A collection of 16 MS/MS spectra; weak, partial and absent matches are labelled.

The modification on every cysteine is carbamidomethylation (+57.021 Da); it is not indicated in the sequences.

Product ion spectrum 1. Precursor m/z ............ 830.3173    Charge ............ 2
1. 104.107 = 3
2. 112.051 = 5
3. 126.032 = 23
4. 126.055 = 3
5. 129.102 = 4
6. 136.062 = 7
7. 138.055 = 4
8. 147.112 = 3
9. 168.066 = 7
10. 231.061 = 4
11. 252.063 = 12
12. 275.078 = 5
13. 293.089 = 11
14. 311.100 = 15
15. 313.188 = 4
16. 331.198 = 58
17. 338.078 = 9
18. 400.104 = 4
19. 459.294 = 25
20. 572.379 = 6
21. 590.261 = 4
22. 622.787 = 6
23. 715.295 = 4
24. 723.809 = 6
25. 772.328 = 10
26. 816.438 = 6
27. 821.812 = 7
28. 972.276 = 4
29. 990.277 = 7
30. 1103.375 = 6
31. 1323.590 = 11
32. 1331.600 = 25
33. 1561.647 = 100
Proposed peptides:
- DDSDS(ph)DEEDIKPSK, 0.95
- DDS(ph)DSDEEDIKPSK, 0.05
Localization is not certain.
Explained intensity: 42% | Order taken from the database: S3-E7, E8-D9, P12-S13
Interpreted peaks, assuming the first:
| m/z | ion |
|---|---|
| 147.112 | y_1 |
| 331.198 | y_3 |
| 459.294 | y_4 |
| 572.379 | y_5 |
| 816.438 | y_7 |
| 715.295 | y_12^2 |
| 231.061 | b_2 |
| 129.102 | y_1-H2O |
| 313.188 | y_3-H2O |
| 622.787 | y_11-H3PO4^2 |
| 1331.600 | y_12-H3PO4 |
| 723.809 | y_13-H3PO4^2 |
| 990.277 | b_9-H3PO4 |
| 1103.375 | b_10-H3PO4 |
| 821.812 | prec-NH3^2 |

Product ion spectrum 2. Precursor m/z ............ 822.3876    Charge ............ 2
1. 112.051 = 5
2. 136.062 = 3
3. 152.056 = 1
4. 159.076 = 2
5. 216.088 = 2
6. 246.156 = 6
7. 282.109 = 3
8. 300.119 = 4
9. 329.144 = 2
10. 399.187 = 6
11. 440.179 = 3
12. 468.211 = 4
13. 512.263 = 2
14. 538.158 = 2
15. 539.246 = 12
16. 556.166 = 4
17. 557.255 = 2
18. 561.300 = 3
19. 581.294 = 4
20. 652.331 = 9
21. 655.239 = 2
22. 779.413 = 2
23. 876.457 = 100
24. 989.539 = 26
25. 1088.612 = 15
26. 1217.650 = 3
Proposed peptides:
- ASS(ph)TEVIPAFSLDAR, 0.80
- ASST(ph)EVIPAFSLDAR, 0.10
- AS(ph)STEVIPAFSLDAR, 0.05
Localization is not certain.
Interpreted peaks, assuming the first:
| m/z | ion |
|---|---|
| 246.156 | y_2 |
| 561.300 | y_5 |
| 779.413 | y_7 |
| 876.457 | y_8 |
| 989.539 | y_9 |
| 1088.612 | y_10 |
| 1217.650 | y_11 |
| 159.076 | b_2 |
| 556.166 | b_5 |
| 655.239 | b_6 |
| 329.144 | b_4-H3PO4 |
| 538.158 | b_5-H2O |
| 557.255 | b_6-H3PO4 |

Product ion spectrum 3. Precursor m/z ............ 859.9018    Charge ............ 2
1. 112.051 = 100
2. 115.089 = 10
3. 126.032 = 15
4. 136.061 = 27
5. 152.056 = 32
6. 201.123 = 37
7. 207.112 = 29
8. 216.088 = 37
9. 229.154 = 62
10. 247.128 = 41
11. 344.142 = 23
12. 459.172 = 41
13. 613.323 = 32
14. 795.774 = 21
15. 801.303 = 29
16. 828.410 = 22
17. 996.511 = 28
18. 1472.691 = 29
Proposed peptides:
- VLEEAAQSSVDDLDID, 0.60
Interpreted peaks:
| m/z | ion |
|---|---|
| 247.128 | y_2 |
| 613.323 | b_6 |
| 828.410 | b_8 |
| 1472.691 | b_14 |
| 344.142 | y_3-H2O |
| 996.511 | b_10-H2O |
| 459.172 | internal DDLD |

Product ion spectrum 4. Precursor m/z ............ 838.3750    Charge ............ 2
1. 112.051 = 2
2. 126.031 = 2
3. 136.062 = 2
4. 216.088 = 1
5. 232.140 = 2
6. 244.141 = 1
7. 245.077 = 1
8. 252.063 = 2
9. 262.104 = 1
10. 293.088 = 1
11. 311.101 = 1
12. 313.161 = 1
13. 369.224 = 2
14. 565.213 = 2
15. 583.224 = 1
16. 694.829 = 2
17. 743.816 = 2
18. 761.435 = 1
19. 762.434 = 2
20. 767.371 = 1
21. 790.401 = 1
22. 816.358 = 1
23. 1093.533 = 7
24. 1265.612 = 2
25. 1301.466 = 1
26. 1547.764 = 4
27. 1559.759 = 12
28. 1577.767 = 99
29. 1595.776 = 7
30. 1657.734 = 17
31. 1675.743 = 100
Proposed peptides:
- RSS(ph)ATPTSSFVNEGR, 0.85
- RS(ph)SATPTSSFVNEGR, 0.05
Localization is not certain.
Explained intensity: 41% | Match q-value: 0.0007 | Order taken from the database: R1-S2, A4-T5, P6-E13, G14-R15
Interpreted peaks, assuming the first:
| m/z | ion |
|---|---|
| 232.140 | y_2 |
| 1093.533 | y_10 |
| 1265.612 | y_12 |
| 244.141 | b_2 |
| 583.224 | b_5 |
| 313.161 | b_3-H3PO4 |
| 565.213 | b_5-H2O |
| 1675.743 | prec |

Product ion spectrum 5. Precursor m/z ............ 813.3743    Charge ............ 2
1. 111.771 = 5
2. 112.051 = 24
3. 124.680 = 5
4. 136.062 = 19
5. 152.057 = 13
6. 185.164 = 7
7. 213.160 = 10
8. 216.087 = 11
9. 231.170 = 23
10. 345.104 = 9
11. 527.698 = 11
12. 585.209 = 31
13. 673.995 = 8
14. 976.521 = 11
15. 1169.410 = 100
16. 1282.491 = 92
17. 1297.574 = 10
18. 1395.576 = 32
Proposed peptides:
- ARTDS(ph)DVNDDIIVL, 0.65
- ART(ph)DSDVNDDIIVL, 0.20
Localization is not certain.
Interpreted peaks, assuming the first:
| m/z | ion |
|---|---|
| 231.170 | y_2 |
| 527.698 | b_9^2 |
| 1169.410 | b_10 |
| 585.209 | b_10^2 |
| 1282.491 | b_11 |
| 1395.576 | b_12 |
| 213.160 | y_2-H2O |
| 345.104 | internal NDD |

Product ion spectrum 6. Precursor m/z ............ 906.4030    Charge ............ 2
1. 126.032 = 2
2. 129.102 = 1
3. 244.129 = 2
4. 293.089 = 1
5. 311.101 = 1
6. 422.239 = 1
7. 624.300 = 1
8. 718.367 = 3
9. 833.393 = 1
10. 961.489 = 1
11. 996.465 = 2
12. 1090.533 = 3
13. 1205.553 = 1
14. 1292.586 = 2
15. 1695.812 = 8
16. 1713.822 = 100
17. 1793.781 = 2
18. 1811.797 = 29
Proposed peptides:
- (pyro)-QLS(ph)KSDEKDGALGNMR, 0.85
Explained intensity: 28% | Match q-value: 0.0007 | Order taken from the database: Q1-K4, G10-R16
Interpreted peaks:
| m/z | ion |
|---|---|
| 718.367 | y_7 |
| 833.393 | y_8 |
| 961.489 | y_9 |
| 1090.533 | y_10 |
| 1205.553 | y_11 |
| 1292.586 | y_12 |
| 422.239 | b_4-H3PO4 |
| 624.300 | b_6-H3PO4 |
| 996.465 | b_9-H3PO4 |
| 1811.797 | prec |

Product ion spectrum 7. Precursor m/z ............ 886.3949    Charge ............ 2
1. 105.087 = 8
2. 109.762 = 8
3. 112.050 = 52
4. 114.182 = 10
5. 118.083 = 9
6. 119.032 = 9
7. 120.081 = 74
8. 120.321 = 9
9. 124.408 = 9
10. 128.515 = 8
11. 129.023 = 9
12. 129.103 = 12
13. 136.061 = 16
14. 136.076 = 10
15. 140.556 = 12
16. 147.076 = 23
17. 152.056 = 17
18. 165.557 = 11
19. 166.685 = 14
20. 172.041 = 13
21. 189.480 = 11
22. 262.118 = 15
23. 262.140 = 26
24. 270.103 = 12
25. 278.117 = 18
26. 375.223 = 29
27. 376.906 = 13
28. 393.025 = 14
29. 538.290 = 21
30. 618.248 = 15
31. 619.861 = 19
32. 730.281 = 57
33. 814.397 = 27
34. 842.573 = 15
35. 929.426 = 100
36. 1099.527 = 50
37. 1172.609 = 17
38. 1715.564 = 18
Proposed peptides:
- (pyro)-QAFNDNGIDFEYLDK, 0.99
Explained intensity: 52% | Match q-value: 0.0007 | Order taken from the database: Q1-N6, F10-E11, D14-K15
Interpreted peaks:
| m/z | ion |
|---|---|
| 262.140 | y_2 |
| 375.223 | y_3 |
| 538.290 | y_4 |
| 814.397 | y_6 |
| 929.426 | y_7 |
| 1099.527 | y_9 |
| 730.281 | b_7 |
| 129.103 | y_1-H2O |
| 262.118 | internal FN |
| 120.081 | imm F |
| 136.076 | imm Y |

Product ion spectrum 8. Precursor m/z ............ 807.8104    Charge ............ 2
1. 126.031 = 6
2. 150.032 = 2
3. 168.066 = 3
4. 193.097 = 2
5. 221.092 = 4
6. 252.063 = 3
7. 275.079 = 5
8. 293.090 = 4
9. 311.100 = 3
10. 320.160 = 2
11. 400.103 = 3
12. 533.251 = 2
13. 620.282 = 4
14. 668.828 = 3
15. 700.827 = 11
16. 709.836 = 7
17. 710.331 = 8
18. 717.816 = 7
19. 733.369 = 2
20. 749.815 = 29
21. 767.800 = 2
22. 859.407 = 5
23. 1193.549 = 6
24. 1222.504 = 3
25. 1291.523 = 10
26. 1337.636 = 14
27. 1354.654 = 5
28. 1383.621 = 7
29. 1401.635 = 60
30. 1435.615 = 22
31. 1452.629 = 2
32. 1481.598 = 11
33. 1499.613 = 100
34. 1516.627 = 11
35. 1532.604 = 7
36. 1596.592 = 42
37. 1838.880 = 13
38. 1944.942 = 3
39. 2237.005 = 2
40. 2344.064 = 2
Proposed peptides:
- QPS(ph)HQGS(ph)ISGM(ox)GPR, 0.90
Explained intensity: 6% | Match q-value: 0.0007 | Order taken from the database: Q1-S3, H4-S7, G10-R14
Interpreted peaks:
| m/z | ion |
|---|---|
| 533.251 | y_5 |
| 620.282 | y_6 |
| 733.369 | y_7 |
| 1222.504 | y_11 |
| 859.407 | y_9-H3PO4 |
| 1291.523 | y_12-H3PO4 |

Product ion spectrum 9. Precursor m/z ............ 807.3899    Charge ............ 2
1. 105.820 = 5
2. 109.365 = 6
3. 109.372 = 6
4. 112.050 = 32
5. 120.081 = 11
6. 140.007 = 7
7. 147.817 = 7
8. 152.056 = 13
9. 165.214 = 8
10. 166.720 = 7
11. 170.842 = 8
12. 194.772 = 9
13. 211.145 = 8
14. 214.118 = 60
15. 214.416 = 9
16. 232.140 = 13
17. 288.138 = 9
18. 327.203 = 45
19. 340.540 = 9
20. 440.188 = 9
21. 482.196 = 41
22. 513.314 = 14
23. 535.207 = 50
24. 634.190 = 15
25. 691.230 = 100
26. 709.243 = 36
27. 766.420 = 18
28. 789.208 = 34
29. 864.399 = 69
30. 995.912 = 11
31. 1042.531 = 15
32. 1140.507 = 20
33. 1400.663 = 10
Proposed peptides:
- VNLFFEPSS(ph)PLAGR, 0.75
- VNLFFEPS(ph)SPLAGR, 0.15
Localization is not certain.
Interpreted peaks, assuming the first:
| m/z | ion |
|---|---|
| 232.140 | y_2 |
| 513.314 | y_5 |
| 864.399 | y_8 |
| 1140.507 | y_10 |
| 1400.663 | y_12 |
| 214.118 | b_2 |
| 327.203 | b_3 |
| 766.420 | y_8-H3PO4 |
| 1042.531 | y_10-H3PO4 |
| 120.081 | imm F |

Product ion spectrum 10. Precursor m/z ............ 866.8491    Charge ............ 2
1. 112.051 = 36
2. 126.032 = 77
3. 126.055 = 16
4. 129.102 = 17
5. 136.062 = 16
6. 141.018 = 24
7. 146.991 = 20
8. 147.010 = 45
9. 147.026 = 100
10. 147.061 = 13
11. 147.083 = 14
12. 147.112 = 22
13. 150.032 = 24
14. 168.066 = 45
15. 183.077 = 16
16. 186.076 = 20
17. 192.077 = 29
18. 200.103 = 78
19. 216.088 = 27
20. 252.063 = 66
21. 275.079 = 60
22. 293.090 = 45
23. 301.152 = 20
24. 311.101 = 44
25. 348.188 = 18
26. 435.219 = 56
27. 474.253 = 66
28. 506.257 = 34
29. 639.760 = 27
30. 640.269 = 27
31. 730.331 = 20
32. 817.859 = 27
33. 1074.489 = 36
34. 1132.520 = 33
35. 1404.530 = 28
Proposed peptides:
- AQESSAS(ph)DEELASSNK, 0.75
- AQESS(ph)ASDEELASSNK, 0.10
- AQES(ph)SASDEELASSNK, 0.05
Localization is not certain.
Interpreted peaks, assuming the first:
| m/z | ion |
|---|---|
| 147.112 | y_1 |
| 348.188 | y_3 |
| 435.219 | y_4 |
| 506.257 | y_5 |
| 200.103 | b_2 |
| 129.102 | y_1-H2O |
| 1132.520 | y_11-H3PO4 |
| 183.077 | b_2-NH3 |
| 301.152 | a_3 |
| 817.859 | prec-H3PO4^2 |

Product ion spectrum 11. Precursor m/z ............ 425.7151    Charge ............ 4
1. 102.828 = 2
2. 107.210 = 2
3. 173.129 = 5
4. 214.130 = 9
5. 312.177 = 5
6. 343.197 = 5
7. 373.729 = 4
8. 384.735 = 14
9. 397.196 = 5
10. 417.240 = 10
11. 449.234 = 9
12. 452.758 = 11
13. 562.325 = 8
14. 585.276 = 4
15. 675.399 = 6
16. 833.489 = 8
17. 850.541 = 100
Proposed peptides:
- RGS(ph)NTSLASAIIHHR, 0.70
- RGSNTS(ph)LASAIIHHR, 0.20
- RGSNT(ph)SLASAIIHHR, 0.10
Localization is not certain.
Interpreted peaks, assuming the first:
| m/z | ion |
|---|---|
| 312.177 | y_2 |
| 449.234 | y_3 |
| 562.325 | y_4 |
| 675.399 | y_5 |
| 373.729 | y_6^2 |
| 833.489 | y_7 |
| 417.240 | y_7^2 |
| 452.758 | y_8^2 |
| 214.130 | b_2 |
| 397.196 | b_4-H3PO4 |
| 585.276 | b_6-H3PO4 |
| 343.197 | internal LASA |

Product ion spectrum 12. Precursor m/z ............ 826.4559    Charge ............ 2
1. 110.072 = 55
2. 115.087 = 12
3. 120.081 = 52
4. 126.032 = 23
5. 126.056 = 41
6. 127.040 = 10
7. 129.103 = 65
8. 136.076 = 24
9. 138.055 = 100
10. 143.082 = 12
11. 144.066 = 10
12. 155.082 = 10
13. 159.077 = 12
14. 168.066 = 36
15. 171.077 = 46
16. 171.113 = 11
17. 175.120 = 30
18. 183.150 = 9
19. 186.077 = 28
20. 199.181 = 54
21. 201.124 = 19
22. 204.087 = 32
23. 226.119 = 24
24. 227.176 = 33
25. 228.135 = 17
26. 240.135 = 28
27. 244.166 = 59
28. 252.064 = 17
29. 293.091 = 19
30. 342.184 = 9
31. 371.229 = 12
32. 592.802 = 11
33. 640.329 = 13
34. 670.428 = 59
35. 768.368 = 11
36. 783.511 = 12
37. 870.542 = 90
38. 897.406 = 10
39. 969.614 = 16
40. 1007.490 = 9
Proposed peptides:
- LLS(ph)TSTVSLAVQKPK, 0.35
- LLST(ph)STVSLAVQKPK, 0.30
- LLSTS(ph)TVSLAVQKPK, 0.20
- LLSTST(ph)VSLAVQKPK, 0.05
Localization is not certain.
Interpreted peaks, assuming the first:
| m/z | ion |
|---|---|
| 244.166 | y_2 |
| 670.428 | y_6 |
| 783.511 | y_7 |
| 870.542 | y_8 |
| 969.614 | y_9 |
| 227.176 | b_2 |
| 129.103 | y_1-H2O |
| 199.181 | a_2 |
| 371.229 | internal VSLA |

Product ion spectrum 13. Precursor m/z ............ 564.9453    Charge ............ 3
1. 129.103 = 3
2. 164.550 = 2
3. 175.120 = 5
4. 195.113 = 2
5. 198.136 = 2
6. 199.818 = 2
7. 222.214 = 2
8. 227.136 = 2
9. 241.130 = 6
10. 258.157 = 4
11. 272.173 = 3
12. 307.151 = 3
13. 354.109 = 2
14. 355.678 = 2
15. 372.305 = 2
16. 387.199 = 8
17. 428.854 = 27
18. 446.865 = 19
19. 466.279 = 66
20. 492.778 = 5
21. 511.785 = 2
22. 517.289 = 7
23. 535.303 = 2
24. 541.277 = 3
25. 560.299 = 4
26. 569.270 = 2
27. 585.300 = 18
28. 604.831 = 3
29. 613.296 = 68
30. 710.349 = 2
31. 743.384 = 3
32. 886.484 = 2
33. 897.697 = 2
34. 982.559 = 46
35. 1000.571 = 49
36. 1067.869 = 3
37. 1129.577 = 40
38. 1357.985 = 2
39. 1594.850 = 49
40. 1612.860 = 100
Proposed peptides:
- TREPEPPPRS(ph)PPPR, 0.99
Explained intensity: 48% | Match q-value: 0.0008 | Order taken from the database: T1-R2, P4-E5, P7-S10
Interpreted peaks:
| m/z | ion |
|---|---|
| 175.120 | y_1 |
| 272.173 | y_2 |
| 466.279 | y_4 |
| 258.157 | b_2 |
| 387.199 | b_3 |
| 613.296 | b_5 |
| 307.151 | b_5^2 |
| 710.349 | b_6 |
| 355.678 | b_6^2 |
| 535.303 | y_5-H3PO4 |
| 982.559 | y_9-H3PO4 |
| 604.831 | y_11-H3PO4^2 |
| 241.130 | b_2-NH3 |
| 1129.577 | b_10-H3PO4 |
| 585.300 | a_5 |
| 195.113 | internal PP |

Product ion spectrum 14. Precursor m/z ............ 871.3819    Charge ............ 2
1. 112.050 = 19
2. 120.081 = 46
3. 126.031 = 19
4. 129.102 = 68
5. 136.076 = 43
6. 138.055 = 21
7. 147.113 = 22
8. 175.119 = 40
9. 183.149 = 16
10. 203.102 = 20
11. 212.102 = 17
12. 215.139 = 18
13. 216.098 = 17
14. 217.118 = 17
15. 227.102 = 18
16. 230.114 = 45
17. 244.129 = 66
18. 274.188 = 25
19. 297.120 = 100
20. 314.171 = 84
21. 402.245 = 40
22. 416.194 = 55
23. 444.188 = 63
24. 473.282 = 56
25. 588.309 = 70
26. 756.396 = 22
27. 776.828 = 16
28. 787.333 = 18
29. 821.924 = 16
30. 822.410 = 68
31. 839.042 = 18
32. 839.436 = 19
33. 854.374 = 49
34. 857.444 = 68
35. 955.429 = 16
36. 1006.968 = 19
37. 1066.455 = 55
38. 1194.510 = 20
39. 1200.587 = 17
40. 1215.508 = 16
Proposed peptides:
- (pyro)-QANFSQQTS(ph)VDAGAVR, 0.99
Explained intensity: 58% | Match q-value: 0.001 | Order taken from the database: Q1-N3, S5-Q7, S9-V10, G13-A14
Interpreted peaks:
| m/z | ion |
|---|---|
| 175.119 | y_1 |
| 274.188 | y_2 |
| 402.245 | y_4 |
| 473.282 | y_5 |
| 588.309 | y_6 |
| 854.374 | y_8 |
| 955.429 | y_9 |
| 297.120 | b_3 |
| 444.188 | b_4 |
| 787.333 | b_7 |
| 756.396 | y_8-H3PO4 |
| 857.444 | y_9-H3PO4 |
| 1066.455 | y_10-NH3 |
| 1194.510 | y_11-NH3 |
| 1200.587 | y_12-H3PO4 |
| 416.194 | a_4 |
| 212.102 | internal QT-H2O |
| 216.098 | internal SQ |
| 230.114 | internal QT |
| 120.081 | imm F |

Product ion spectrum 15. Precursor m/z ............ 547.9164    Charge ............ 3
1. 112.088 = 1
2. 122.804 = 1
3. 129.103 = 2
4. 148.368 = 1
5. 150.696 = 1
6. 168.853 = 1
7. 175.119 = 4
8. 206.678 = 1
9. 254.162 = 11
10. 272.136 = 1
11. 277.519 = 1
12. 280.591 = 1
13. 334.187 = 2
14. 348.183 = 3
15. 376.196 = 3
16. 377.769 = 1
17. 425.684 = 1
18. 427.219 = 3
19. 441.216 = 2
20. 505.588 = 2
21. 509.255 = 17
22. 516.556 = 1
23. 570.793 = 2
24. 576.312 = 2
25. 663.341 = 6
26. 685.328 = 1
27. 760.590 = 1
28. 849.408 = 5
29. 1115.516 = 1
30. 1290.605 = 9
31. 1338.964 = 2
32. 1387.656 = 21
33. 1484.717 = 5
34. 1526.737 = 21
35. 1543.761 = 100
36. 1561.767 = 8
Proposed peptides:
- RPS(ph)RSEGESSLSNR, 0.60
- RPSRS(ph)EGESSLSNR, 0.40
Localization is not certain.
Interpreted peaks, assuming the first:
| m/z | ion |
|---|---|
| 175.119 | y_1 |
| 376.196 | y_3 |
| 576.312 | y_5 |
| 663.341 | y_6 |
| 849.408 | y_8 |
| 254.162 | b_2 |
| 425.684 | b_7^2 |
| 272.136 | y_2-NH3 |
| 1290.605 | y_12-H3PO4 |
| 1387.656 | y_13-H3PO4 |
| 348.183 | b_6-H3PO4^2 |
| 441.216 | b_8-H3PO4^2 |
| 685.328 | b_13-H3PO4^2 |
| 112.088 | imm R-NH3 |

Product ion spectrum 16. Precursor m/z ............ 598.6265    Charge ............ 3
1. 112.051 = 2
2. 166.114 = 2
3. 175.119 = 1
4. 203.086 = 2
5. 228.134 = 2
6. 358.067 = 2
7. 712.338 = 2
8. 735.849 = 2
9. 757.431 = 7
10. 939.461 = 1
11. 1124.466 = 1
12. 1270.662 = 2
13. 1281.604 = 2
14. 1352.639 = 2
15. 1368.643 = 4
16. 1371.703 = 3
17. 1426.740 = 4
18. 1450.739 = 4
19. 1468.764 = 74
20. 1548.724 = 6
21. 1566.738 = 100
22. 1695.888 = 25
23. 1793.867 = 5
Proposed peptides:
- GGIPTSSRNS(ph)PISERR, 0.65
- GGIPTSS(ph)RNSPISERR, 0.20
- GGIPTS(ph)SRNSPISERR, 0.05
Localization is not certain.
Interpreted peaks, assuming the first:
| m/z | ion |
|---|---|
| 175.119 | y_1 |
| 166.114 | y_2^2 |
| 757.431 | y_6 |
| 1281.604 | y_10 |
| 1368.643 | y_11 |
| 1566.738 | y_13 |
| 228.134 | b_3 |
| 1270.662 | y_11-H3PO4 |
| 1371.703 | y_12-H3PO4 |
| 1468.764 | y_13-H3PO4 |
| 1548.724 | y_13-H2O |
| 939.461 | b_10-H3PO4 |
| 1793.867 | prec |

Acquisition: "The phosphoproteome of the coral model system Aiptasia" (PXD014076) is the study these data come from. The sample comes from Exaiptasia diaphana. Urea lysis, FASP trypsin/Lys-C digestion, high pH reversed-phase fractionation, TiO2 phosphopeptide enrichment, nanoLC on C18 with Q Exactive HF (DDA) or Orbitrap Fusion Lumos (DIA). Digestion was done with trypsin. Charge deconvolution was applied to those fragments whose charge was readable.